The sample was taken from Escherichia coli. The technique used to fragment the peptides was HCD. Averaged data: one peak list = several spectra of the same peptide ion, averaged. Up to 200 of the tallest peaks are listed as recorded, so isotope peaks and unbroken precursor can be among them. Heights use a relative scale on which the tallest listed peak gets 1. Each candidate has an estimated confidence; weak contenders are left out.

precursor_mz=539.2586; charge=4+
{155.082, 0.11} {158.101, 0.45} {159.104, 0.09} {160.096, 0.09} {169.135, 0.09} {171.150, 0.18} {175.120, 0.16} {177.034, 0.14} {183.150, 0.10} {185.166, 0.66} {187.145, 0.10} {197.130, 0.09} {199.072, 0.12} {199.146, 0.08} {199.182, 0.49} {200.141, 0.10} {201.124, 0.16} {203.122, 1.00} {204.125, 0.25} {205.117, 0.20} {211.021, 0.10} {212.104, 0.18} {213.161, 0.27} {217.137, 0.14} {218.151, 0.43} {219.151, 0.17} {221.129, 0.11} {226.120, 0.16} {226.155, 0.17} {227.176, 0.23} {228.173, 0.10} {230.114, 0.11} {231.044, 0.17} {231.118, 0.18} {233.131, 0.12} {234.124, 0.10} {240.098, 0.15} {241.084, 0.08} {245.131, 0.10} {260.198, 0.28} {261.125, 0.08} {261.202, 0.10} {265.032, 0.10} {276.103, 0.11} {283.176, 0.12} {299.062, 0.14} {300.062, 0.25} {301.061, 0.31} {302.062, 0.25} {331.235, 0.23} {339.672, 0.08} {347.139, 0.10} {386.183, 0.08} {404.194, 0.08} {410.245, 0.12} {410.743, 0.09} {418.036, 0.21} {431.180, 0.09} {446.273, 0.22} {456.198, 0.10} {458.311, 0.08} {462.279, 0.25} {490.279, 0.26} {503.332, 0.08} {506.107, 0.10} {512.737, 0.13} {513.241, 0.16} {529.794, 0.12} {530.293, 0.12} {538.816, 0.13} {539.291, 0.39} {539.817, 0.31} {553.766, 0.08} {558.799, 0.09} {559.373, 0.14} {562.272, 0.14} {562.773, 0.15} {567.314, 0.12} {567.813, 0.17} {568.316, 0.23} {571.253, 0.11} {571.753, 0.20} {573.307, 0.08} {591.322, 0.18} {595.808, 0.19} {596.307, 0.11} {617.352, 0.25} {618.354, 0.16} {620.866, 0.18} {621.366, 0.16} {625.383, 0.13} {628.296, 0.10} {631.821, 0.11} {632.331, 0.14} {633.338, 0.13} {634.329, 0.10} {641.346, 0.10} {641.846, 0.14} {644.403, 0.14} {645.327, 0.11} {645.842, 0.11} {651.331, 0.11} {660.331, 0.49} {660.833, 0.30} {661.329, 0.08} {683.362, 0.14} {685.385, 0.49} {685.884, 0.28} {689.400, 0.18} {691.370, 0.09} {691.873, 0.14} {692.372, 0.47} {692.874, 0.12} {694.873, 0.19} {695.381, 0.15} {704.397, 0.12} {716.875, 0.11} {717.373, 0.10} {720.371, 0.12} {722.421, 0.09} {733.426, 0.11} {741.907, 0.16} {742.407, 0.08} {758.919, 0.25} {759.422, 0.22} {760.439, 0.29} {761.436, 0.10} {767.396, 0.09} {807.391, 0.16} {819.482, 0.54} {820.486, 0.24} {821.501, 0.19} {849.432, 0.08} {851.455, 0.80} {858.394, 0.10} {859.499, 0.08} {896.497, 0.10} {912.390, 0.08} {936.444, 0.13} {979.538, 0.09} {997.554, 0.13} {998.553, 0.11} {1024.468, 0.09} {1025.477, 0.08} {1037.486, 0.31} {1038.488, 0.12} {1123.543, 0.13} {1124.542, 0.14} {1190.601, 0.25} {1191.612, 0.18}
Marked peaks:
| m/z | ion |
|---|---|
| 218.151 | y2 +AK |
| 331.235 | y3 +L |
| 462.279 | y4 +M |
| 591.322 | y5 +E |
| 720.371 | y6 +E |
| 807.391 | y7 +S |
| 936.444 | y8 +E |
| 1037.486 | y9 +T |
| 631.821 | y11^2 +PK |
| 660.331 | y12^2 +G |
| 716.875 | y13^2 +I |
| 767.396 | y14^2 +T |
| 213.161 | b2 +IV |
| 200.141 | y2-H2O |
| 201.124 | y2-NH3 |
| 573.307 | y5-H2O |
| 651.331 | y12-H2O^2 |
| 185.166 | a2 |
| 632.331 | y11^2+i |
| 660.833 | y12^2+i |
| 661.329 | y12^2+2i |
| 717.373 | y13^2+i |
| 1038.488 | y9+i |
Top hit: IVC(gsh)TIGPKTESEEMLAK (99%)
Modifications: glutathionylation on C3 | Elemental formula: C89H152N22O33S3 | Monoisotopic mass: 2153.0054 Da | Share of listed intensity explained: 18% | Protein: Pyruvate kinase I (pykF, P0AD61) | Location: 6-22 | Species: Escherichia coli